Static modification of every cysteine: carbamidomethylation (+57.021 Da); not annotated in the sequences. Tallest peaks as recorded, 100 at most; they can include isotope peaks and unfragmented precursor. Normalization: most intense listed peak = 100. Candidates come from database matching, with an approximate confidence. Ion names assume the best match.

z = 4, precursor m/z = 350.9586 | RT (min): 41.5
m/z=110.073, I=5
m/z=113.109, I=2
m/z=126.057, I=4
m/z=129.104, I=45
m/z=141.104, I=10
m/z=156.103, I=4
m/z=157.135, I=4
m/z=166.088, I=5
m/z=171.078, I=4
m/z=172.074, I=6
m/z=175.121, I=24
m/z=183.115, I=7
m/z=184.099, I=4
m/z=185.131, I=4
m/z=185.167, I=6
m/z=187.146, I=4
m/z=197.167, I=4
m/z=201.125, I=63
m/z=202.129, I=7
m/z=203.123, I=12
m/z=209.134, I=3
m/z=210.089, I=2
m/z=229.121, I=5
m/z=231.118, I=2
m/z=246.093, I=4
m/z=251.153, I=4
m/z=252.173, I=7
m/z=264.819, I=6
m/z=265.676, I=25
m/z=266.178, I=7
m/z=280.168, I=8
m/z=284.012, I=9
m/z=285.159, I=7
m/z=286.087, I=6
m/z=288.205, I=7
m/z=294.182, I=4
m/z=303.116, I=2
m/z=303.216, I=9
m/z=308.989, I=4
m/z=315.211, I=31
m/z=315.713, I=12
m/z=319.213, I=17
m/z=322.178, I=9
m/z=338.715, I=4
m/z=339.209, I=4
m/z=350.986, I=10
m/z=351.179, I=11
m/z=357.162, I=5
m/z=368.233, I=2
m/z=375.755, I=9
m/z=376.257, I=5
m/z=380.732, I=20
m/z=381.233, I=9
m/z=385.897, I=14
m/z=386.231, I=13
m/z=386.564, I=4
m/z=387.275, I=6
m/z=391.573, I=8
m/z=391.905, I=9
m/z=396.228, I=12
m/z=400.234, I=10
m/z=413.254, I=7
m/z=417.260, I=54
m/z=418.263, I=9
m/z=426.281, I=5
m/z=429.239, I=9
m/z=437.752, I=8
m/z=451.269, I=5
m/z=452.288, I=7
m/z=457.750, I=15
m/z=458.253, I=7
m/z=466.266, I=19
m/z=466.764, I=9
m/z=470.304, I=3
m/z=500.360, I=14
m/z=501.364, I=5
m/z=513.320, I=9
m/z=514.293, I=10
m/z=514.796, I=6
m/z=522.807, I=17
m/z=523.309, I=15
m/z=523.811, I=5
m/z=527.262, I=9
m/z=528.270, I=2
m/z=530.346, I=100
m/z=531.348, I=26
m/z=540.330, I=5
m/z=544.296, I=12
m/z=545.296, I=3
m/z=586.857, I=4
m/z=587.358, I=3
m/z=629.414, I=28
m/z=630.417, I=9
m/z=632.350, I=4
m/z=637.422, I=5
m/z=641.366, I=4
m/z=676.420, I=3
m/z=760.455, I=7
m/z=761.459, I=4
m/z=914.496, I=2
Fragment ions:
- y1 +R, 175.121
- y2 +K, 303.216
- y3 +N, 417.260
- y3(2+), 209.134
- y4 +L, 530.346
- y4(2+), 265.676
- y5 +V, 629.414
- y5(2+), 315.211
- y6 +M, 760.455
- y6(2+), 380.732
- y7(2+) +N, 437.752
- y8(2+) +G, 466.266
- y9(2+) +L, 522.807
- y10(2+) +K, 586.857
- y10(3+), 391.573
- b2 +DL, 229.121
- b4 +KL, 470.304
- b6 +GN, 641.366
- y3-NH3, 400.234
- y4-NH3, 513.320
- y7-NH3(2+), 429.239
- y8-NH3, 914.496
- y8-NH3(2+), 457.750
- y9-NH3(2+), 514.293
- b3-H2O, 339.209
- b4-H2O, 452.288
- a2, 201.125
- internal-GN, 172.074
- internal-MV-CO, 203.123
- internal-MV, 231.118
- internal-NM, 246.093
- internal-LGN, 285.159
- internal-GNM, 303.116
- internal-KLGN, 413.254
- a2 M+1, 202.129
- y4(2+) M+1, 266.178
- y5(2+) M+1, 315.713
- y6(2+) M+1, 381.233
- y10(3+) M+1, 391.905
- y3 M+1, 418.263
- y8-NH3(2+) M+1, 458.253
- y8(2+) M+1, 466.764
- y9-NH3(2+) M+1, 514.796
- y9(2+) M+1, 523.309
- y9(2+) M+2, 523.811
- y4 M+1, 531.348
- y10(2+) M+1, 587.358
- y5 M+1, 630.417
- y6 M+1, 761.459
Proposed sequence: DLKLGNMVLNKR (0.99)
Modified residues: none | Precursor error: +5.9 ppm | Matched intensity: 65% | Cleavages seen: 10 of 11 | From protein: Serine/threonine-protein kinase 40 (STK40, Q8N2I9) | Protein positions: 197-208 | Order taken from the database: D1-L2

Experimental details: The biological source of the sample is Homo sapiens. For digestion, trypsin was used. Peptide fragmentation: HCD.